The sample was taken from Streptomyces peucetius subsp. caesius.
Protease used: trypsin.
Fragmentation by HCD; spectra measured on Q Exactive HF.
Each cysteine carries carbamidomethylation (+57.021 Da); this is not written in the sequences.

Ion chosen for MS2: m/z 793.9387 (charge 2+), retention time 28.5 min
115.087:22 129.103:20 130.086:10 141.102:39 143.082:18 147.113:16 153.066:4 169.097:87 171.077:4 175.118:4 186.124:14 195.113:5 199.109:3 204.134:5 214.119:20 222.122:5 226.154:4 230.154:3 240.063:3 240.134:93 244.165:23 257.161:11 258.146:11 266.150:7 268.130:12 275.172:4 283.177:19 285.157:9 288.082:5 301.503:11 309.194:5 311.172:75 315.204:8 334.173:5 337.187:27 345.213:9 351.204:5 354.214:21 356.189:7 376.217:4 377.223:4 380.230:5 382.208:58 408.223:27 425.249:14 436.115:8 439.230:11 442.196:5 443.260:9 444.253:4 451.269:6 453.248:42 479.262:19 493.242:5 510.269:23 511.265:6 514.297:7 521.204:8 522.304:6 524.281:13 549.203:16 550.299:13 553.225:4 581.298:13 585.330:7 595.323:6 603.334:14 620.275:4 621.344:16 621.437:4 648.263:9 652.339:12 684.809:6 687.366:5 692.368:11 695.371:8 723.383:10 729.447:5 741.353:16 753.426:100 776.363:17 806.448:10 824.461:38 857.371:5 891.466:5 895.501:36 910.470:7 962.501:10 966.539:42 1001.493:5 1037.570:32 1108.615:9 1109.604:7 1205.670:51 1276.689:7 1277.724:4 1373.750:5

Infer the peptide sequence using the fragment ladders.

Taking the precursor at m/z 793.9387 with its charge of 2+, we get a neutral mass of 1585.863 Da.

Beginning at water plus a proton (19.018), read the y ions from the C-terminus:
y1 147.113: +128.095 = K
y2 244.165: +97.052 = P
y3 315.204: +71.039 = A
y4 443.260: +128.056 = Q
y5 514.297: +71.037 = A
y6 585.330: +71.033 = A
y8 753.426: +168.096 = tentatively A + P, order unknown
y9 824.461: +71.035 = A
y10 895.501: +71.040 = A
y11 966.539: +71.038 = A
y12 1037.570: +71.031 = A
y13 1108.615: +71.045 = A
y14 1205.670: +97.055 = P
y15 1276.689: +71.019 = A
y16 1373.750: +97.061 = P
Last y ion to whole peptide (MH+): 213.12 = tentatively G + R, or N + V, order unknown

b-ion ladder, read starting at the N-terminus, from a single proton (1.007):
b2 143.082: +142.075 = a mass that would fit A + A
b3 214.119: +71.037 = A
b4 311.172: +97.053 = P
b5 382.208: +71.036 = A
b6 479.262: +97.054 = P
b7 550.299: +71.037 = A
b8 621.344: +71.045 = A
b9 692.368: +71.024 = A

Together the steps give <gap 142.075>APAPAAAAA<gap 168.096>AAQAPK, with each open stretch written as its mass.

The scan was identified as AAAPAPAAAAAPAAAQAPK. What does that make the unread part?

142.075 Da is AA, whose residues add up to 142.074.
168.096 Da is PA, whose residues add up to 168.090.
Total: 1585.858 Da calculated, 1585.863 Da from the precursor.

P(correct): 0.99
Ion assignments:
| m/z | ion |
|---|---|
| 115.087 | a2 |
| 129.103 | y1-H2O |
| 130.086 | y1-NH3 |
| 141.102 | internal AP-CO |
| 143.082 | b2 |
| 147.113 | y1 |
| 169.097 | internal AP |
| 186.124 | a3 |
| 214.119 | b3 |
| 226.154 | y2-H2O |
| 240.134 | internal AAP |
| 244.165 | y2 |
| 266.150 | internal PAP |
| 283.177 | a4 |
| 285.157 | internal AAAA |
| 311.172 | b4 |
| 315.204 | y3 |
| 337.187 | internal APAP |
| 354.214 | a5 |
| 382.208 | b5 |
| 408.223 | internal PAPAA |
| 425.249 | y4-H2O |
| 439.230 | internal PAAAQ |
| 443.260 | y4 |
| 451.269 | a6 |
| 453.248 | internal PAAAAA |
| 479.262 | b6 |
| 510.269 | internal PAAAQA |
| 514.297 | y5 |
| 522.304 | a7 |
| 550.299 | b7 |
| 585.330 | y6 |
| 603.334 | y14++ |
| 621.344 | b8 |
| 692.368 | b9 |
| 753.426 | y8 |
| 824.461 | y9 |
| 895.501 | y10 |
| 966.539 | y11 |
| 1037.570 | y12 |
| 1108.615 | y13 |
| 1205.670 | y14 |
| 1276.689 | y15 |
| 1373.750 | y16 |